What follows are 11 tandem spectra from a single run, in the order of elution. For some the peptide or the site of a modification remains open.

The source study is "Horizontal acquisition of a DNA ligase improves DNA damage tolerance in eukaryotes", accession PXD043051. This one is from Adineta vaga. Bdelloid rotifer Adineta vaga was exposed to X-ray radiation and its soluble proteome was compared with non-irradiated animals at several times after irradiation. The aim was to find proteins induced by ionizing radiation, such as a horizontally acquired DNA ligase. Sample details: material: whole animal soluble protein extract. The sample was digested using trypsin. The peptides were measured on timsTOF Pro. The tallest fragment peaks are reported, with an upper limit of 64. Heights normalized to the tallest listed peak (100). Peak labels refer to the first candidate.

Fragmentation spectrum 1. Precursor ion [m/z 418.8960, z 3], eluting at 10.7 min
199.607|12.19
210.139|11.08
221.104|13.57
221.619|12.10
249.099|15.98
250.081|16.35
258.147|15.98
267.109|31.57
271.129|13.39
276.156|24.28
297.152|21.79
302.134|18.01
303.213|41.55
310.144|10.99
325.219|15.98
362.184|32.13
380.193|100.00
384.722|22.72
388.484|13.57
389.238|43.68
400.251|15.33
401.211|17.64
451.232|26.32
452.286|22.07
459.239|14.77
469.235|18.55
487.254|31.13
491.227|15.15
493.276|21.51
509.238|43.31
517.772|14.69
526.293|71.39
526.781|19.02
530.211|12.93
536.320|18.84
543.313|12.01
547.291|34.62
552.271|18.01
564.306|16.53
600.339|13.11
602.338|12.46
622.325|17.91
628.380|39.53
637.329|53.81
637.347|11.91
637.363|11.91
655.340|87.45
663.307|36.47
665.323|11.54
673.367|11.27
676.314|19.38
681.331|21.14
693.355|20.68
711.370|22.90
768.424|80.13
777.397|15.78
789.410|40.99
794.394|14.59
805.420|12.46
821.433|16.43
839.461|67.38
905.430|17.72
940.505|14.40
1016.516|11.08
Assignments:
mz,ion
276.156,y2
389.238,y3
526.293,y4
655.340,y5
768.424,y6
384.722,y6 2+
839.461,y7
940.505,y8
487.254,b5
600.339,b6
258.147,y2-H2O
637.329,y5-H2O
297.152,b3-H2O
199.607,b4-H2O 2+
469.235,b5-H2O
711.370,b7-H2O
302.134,internal D(+14.02)TA
362.184,internal LEH-H2O
380.193,internal LEH
451.232,internal ALEH
493.276,internal LEHI
509.238,internal EHIE
Shortlist:
* GKD(+14.02)TALEHIEK: 0.75
* GK(+14.02)DTALEHIEK: 0.15

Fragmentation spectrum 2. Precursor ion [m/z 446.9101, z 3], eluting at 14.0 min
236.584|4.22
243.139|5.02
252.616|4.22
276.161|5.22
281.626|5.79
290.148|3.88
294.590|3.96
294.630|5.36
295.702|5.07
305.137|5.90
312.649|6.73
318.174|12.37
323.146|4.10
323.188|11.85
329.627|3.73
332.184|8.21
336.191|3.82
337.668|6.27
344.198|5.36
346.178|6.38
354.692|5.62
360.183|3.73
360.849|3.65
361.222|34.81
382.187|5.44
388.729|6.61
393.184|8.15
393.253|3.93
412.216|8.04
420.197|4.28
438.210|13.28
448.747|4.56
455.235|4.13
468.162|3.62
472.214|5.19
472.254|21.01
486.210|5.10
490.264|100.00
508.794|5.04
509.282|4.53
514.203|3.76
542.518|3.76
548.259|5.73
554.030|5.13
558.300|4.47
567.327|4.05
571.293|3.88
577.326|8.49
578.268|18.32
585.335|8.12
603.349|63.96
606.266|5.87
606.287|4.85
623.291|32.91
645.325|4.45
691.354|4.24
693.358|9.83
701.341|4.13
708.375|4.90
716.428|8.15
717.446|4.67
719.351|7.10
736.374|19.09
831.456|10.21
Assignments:
mz,ion
361.222,y3
490.264,y4
603.349,y5
716.428,y6
831.456,y7
508.794,y8 2+
577.326,y9 2+
323.146,b3
623.291,b5
736.374,b6
344.198,y3-NH3
472.254,y4-H2O
585.335,y5-H2O
305.137,b3-H2O
606.266,b5-NH3
719.351,b6-NH3
360.183,b6-NH3 2+
438.210,internal HK(+57.02)D
Shortlist:
* GQHK(+57.02)DILESVR: 0.75

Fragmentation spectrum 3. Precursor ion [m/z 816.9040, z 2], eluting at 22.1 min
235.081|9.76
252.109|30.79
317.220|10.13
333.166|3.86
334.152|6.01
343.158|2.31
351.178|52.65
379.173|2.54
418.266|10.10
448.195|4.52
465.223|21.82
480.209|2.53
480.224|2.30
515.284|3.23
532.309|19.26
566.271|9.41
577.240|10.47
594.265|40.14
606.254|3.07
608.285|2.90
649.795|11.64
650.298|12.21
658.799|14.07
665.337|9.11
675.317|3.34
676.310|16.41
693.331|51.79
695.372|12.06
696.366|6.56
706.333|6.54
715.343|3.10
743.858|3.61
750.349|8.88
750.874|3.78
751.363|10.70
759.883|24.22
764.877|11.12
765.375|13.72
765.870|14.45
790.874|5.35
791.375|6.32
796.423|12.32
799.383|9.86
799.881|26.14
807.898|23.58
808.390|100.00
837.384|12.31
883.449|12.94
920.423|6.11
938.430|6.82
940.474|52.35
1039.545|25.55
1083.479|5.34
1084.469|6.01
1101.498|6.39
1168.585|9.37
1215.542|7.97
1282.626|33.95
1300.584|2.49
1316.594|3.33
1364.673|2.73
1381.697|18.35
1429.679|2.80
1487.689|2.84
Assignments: nothing assigned
Shortlist: unknown

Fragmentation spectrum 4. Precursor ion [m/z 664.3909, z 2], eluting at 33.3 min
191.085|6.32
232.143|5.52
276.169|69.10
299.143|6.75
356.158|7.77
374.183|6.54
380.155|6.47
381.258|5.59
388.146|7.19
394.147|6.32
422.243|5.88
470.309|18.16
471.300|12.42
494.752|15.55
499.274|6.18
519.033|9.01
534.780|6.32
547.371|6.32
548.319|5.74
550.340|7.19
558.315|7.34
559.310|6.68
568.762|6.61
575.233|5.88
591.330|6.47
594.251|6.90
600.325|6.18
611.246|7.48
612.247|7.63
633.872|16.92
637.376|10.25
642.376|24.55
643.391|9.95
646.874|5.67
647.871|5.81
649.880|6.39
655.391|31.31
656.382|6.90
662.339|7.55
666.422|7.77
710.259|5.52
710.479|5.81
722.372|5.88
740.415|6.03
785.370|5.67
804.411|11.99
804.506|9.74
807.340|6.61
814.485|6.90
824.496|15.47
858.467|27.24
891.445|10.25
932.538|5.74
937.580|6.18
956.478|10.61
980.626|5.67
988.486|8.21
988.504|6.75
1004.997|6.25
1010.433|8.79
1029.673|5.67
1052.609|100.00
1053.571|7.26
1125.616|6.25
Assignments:
mz,ion
276.169,y2
662.339,y6
858.467,y8
470.309,b4
666.422,b6
824.496,b8
937.580,b9
1052.609,b10
499.274,y9-NH3 2+
548.319,y10-H2O 2+
550.340,b5-NH3
655.391,p-H2O 2+
Shortlist:
* LTVRPVASIDTR: 0.65

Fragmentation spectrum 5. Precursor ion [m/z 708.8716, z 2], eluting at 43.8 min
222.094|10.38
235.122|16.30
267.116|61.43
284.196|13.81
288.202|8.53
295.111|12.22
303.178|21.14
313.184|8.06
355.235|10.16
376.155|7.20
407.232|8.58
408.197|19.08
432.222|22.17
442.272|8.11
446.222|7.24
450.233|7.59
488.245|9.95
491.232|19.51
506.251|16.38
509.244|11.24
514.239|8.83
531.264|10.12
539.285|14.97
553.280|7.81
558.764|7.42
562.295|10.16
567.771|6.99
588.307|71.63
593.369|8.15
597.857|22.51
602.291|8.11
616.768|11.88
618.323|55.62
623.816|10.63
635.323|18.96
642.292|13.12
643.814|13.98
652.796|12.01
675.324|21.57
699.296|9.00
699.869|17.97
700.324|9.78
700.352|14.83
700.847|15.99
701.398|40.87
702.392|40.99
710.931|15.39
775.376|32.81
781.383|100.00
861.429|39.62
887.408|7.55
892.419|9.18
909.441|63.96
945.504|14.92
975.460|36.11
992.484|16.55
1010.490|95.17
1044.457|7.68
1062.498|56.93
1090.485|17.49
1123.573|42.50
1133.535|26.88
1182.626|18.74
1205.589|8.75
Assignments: nothing assigned
Shortlist: not identified

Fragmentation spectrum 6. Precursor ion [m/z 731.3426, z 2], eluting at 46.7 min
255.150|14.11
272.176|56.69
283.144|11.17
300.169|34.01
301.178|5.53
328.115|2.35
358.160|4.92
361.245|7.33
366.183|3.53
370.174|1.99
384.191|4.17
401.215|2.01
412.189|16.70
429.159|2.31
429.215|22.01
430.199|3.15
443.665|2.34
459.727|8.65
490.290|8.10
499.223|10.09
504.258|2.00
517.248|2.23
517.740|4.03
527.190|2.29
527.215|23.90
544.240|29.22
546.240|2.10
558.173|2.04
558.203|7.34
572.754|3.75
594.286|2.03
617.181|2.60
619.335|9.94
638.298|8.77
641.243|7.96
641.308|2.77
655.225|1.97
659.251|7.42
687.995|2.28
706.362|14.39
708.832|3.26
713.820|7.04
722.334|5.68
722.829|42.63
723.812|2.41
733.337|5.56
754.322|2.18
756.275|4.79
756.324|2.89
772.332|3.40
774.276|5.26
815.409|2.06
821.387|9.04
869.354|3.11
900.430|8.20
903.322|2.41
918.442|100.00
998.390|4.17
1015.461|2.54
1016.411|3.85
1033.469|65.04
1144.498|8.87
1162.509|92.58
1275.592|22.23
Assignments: nothing assigned
Shortlist: no peptide assigned

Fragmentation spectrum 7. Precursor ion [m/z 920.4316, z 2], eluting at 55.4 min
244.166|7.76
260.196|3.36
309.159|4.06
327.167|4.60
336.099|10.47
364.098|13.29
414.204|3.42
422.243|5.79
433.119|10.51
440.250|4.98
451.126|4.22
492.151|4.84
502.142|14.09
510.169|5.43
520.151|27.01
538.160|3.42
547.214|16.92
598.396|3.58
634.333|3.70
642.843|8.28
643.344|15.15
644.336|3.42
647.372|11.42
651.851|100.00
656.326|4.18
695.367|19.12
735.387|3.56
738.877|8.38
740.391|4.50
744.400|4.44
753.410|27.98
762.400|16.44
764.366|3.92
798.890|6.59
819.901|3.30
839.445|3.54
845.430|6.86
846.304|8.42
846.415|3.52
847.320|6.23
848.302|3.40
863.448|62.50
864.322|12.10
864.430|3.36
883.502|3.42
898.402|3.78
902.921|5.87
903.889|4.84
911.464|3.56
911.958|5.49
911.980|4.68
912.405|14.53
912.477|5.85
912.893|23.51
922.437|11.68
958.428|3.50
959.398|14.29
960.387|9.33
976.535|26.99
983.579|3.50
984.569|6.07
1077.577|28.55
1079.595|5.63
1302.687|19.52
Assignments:
mz,ion
260.196,y2
647.372,y6
762.400,y7
863.448,y8
976.535,y9
1077.577,y10
1302.687,y12
651.851,y12 2+
695.367,y13 2+
738.877,y14 2+
364.098,b3
451.126,b4
538.160,b5
864.322,b8
744.400,y7-H2O
845.430,y8-H2O
846.415,y8-NH3
642.843,y12-H2O 2+
643.344,y12-NH3 2+
433.119,b4-H2O
520.151,b5-H2O
846.304,b8-H2O
959.398,b9-H2O
960.387,b9-NH3
336.099,a3
327.167,internal PQT
440.250,internal PQTL
656.326,internal PQTLTD
Shortlist:
* C(+39.99)GYSSPQTLTDQSTAIK: 0.70

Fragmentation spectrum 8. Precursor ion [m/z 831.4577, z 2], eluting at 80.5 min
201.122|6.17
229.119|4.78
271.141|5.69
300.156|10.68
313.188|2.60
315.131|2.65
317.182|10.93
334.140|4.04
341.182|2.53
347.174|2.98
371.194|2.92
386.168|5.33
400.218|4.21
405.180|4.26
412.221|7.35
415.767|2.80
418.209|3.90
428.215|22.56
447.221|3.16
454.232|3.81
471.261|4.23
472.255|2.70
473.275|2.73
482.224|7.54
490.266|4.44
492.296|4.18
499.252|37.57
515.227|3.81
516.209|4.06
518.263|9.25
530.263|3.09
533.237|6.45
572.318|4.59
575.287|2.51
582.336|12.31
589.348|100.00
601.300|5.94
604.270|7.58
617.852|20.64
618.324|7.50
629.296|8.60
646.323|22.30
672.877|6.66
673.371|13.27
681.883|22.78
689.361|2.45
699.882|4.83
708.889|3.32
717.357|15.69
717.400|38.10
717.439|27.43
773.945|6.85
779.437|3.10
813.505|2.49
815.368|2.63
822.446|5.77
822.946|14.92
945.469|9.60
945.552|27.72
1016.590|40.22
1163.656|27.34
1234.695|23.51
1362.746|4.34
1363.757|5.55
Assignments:
mz,ion
492.296,y4
589.348,y5
717.439,y6
415.767,y7 2+
945.552,y8
473.275,y8 2+
1016.590,y9
1163.656,y10
582.336,y10 2+
1234.695,y11
617.852,y11 2+
1362.746,y12
681.883,y12 2+
717.400,y13 2+
773.945,y14 2+
229.119,b2
300.156,b3
428.215,b4
499.252,b5
646.323,b6
717.357,b7
945.469,b9
572.318,y5-NH3
813.505,y7-NH3
672.877,y12-H2O 2+
673.371,y12-NH3 2+
708.889,y13-NH3 2+
482.224,b5-NH3
629.296,b6-NH3
201.122,a2
400.218,a4
618.324,a6
689.361,a7
822.446,p-H2O 2+
822.946,p-NH3 2+
271.141,internal AQA
313.188,internal IAQ
334.140,internal FAD
347.174,internal QAF
405.180,internal AFAD
418.209,internal AQAF
447.221,internal FADL
1363.757,y12 13C
Shortlist:
* DIAQAFADLKPGFVR(+14.02): 0.85
Theoretical neutral mass: 1660.8937 Da
Matched intensity: 86%
Order not shown by the fragments: G12-R15

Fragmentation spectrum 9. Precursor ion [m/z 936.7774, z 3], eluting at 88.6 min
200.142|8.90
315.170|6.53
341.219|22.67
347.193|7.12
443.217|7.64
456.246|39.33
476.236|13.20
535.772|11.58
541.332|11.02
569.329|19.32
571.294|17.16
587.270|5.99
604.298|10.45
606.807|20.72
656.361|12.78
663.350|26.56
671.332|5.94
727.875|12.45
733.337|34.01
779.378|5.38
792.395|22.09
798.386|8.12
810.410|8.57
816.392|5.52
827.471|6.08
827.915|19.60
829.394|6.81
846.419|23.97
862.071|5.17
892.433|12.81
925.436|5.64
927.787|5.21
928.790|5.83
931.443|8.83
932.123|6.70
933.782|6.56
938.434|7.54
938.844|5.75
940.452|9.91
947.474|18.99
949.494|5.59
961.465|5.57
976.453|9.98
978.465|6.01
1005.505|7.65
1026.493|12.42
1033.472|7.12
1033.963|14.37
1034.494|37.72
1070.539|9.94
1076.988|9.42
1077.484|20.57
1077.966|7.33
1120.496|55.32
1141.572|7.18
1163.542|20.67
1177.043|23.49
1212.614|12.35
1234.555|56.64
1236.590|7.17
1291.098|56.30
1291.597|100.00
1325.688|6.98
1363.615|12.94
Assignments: nothing assigned
Shortlist: no reliable match

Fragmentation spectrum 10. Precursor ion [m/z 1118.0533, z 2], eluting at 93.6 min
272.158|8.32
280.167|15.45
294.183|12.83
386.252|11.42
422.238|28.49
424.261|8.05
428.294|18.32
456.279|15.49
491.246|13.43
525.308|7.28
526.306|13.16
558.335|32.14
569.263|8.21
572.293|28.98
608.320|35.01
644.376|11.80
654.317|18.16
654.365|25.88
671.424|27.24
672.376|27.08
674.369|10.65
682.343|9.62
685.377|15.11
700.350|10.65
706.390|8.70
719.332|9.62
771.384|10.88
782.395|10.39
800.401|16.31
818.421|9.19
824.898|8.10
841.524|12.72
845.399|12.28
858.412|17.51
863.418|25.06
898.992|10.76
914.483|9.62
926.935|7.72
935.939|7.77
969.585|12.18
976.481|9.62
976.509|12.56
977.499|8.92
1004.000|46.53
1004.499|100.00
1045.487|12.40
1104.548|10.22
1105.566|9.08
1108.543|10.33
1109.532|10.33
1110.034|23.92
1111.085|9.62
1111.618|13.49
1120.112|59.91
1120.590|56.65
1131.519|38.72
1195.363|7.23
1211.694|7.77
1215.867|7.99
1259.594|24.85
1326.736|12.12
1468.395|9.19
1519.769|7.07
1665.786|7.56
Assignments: nothing assigned
Shortlist: no reliable match

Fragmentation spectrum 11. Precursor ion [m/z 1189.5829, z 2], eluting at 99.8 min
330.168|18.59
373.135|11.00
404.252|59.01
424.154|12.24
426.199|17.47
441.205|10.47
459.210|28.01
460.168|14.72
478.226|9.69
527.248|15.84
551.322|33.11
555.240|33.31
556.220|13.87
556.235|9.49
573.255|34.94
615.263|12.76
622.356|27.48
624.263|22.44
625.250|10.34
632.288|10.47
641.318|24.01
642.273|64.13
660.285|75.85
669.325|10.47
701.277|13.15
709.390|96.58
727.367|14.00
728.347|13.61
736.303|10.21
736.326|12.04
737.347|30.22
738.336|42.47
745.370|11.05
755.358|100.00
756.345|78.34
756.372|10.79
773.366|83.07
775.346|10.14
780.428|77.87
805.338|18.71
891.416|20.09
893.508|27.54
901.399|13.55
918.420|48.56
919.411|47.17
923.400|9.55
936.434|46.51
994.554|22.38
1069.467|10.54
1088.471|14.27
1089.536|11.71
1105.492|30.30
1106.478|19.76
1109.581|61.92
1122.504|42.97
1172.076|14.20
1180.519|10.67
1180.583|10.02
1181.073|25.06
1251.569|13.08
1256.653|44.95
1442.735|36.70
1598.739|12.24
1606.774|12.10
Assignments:
mz,ion
404.252,y4
551.322,y5
622.356,y6
709.390,y7
780.428,y8
893.508,y9
330.168,b3
459.210,b4
573.255,b5
555.240,b5-H2O
373.135,internal EEN
Shortlist:
* SIEENNAYWFDILASAFSVAK via the M+3 peak: 0.50
* SIEENN(+0.98)AYWFDILASAFSVAK via the M+2 peak: 0.40